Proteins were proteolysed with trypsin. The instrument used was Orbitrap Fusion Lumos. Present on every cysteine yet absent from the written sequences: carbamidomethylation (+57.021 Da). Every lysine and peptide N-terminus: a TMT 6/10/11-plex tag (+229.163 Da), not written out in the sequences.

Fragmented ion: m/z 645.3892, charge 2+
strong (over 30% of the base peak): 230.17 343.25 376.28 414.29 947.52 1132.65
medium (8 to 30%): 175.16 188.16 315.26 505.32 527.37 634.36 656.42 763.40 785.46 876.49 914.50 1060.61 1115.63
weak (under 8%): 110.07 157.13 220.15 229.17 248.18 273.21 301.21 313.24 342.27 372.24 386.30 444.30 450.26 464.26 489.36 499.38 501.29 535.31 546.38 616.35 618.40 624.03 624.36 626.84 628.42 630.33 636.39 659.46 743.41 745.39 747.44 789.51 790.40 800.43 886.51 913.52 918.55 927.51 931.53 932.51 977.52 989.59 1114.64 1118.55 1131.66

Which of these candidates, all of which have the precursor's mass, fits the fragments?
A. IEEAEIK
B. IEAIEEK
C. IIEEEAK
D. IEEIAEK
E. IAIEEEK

Answer: E
Matching the b and y ions to the spectrum gives 6 for A, 9 for B, 4 for C, 6 for D and 12 for E.

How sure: secure, 99%
Peak labels: 376.28 is y1+ | 505.32 is y2+ | 634.36 is y3+ | 763.40 is y4+ | 876.49 is y5+ | 947.52 is y6+ | 343.25 is b1+ | 414.29 is b2+ | 527.37 is b3+ | 656.42 is b4+ | 785.46 is b5+ | 914.50 is b6+ | 616.35 is y3-H2O+ | 745.39 is y4-H2O+ | 315.26 is a1+ | 386.30 is a2+ | 499.38 is a3+ | 628.42 is a4+ | 886.51 is a6+ | 636.39 is p-H2O++ | 230.17 is intact tag